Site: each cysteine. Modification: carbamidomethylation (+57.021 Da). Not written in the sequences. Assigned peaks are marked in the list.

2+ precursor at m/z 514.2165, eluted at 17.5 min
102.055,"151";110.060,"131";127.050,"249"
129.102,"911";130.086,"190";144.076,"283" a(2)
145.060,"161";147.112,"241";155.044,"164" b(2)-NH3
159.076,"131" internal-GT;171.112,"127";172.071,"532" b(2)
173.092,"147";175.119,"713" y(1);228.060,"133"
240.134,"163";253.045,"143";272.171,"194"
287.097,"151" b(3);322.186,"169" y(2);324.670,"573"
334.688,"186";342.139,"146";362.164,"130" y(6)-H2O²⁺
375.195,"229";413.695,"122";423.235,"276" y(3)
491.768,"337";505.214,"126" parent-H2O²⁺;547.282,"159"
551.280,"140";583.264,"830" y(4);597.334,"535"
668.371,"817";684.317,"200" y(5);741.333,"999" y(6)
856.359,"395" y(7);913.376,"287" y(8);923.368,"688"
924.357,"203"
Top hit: NGN(+0.98)GTCTFR [confident, 99%]
Error: -0.4 ppm
Explained intensity: 43%
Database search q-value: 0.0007
Protein: Porphobilinogen deaminase, chloroplastic (AXG93_3384s1810, A0A176WF11)
Species: Marchantia polymorpha

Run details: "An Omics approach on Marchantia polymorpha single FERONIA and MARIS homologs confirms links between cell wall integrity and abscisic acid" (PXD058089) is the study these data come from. Sample: Marchantia polymorpha. Experimental condition: run type: fraction series; material: thallus with rhizoids; pooled conditions: Tak-1, Tak-2, Mpfer-1, Mpmri-1; extract: strong cation exchange fractionation; fraction: SCX fraction 5. The proteins were cleaved with trypsin. Peptides were fragmented with HCD and the spectra were recorded on Q Exactive Plus.